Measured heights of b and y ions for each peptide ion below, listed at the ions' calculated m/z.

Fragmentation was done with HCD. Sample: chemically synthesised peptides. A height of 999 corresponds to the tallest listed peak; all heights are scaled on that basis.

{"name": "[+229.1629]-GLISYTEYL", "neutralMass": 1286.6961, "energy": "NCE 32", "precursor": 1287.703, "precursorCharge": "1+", "MZ": [287.192, 295.165, 400.276, 513.360, 600.392, 763.455, 864.503, 993.545, 1156.609], "rel": [240, 30, 999, 989, 929, 519, 460, 759, 290], "ann": ["b1", "y2", "b2", "b3", "b4", "b5", "b6", "b7", "b8"]}

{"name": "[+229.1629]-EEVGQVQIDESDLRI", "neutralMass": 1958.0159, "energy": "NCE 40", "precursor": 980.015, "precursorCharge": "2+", "MZ": [288.203, 359.213, 401.287, 488.255, 516.314, 587.324, 603.346, 644.345, 732.389, 772.404, 847.416, 871.472, 960.500, 999.531, 1088.558, 1112.615, 1187.627, 1227.642, 1372.707], "rel": [809, 320, 999, 669, 30, 240, 80, 210, 340, 539, 80, 220, 30, 170, 40, 20, 40, 50, 30], "ann": ["y2", "b1", "y3", "b2", "y4", "b3", "y5", "b4", "y6", "b5", "y7", "b6", "y8", "b7", "y9", "b8", "y10", "b9", "y12"]}

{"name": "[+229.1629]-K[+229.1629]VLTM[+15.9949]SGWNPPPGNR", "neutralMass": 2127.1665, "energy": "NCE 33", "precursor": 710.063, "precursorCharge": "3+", "MZ": [175.119, 222.122, 270.648, 294.218, 319.174, 343.752, 346.183, 376.196, 400.294, 443.236, 450.818, 524.335, 540.289, 567.852, 587.428, 596.362, 637.342, 686.497, 689.402, 746.423, 751.385, 794.950, 799.581, 900.628, 937.464, 994.485, 1047.664, 1081.517, 1191.717, 1329.600, 1491.839], "rel": [110, 20, 140, 70, 340, 140, 20, 20, 240, 180, 200, 70, 340, 60, 60, 160, 999, 40, 779, 370, 260, 10, 50, 30, 50, 60, 10, 60, 30, 10, 20], "ann": ["y1", "y4++", "y5++", "b1++", "y6++", "b2++", "y3", "y7++", "b3++", "y4", "b4++", "b5++", "y5", "b6++", "b1", "b7++", "y6", "b2", "b8++", "b9++", "y7", "b10++", "b3", "b4", "y8", "y9", "b5", "y10", "b7", "y12", "b9"]}

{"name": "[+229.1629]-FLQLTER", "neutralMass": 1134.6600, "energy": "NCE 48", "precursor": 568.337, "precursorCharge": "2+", "MZ": [175.119, 304.162, 377.239, 405.209, 490.323, 518.293, 618.381, 646.352, 731.465, 759.436, 832.513], "rel": [999, 100, 599, 60, 430, 50, 390, 40, 60, 60, 10], "ann": ["y1", "y2", "b1", "y3", "b2", "y4", "b3", "y5", "b4", "y6", "b5"]}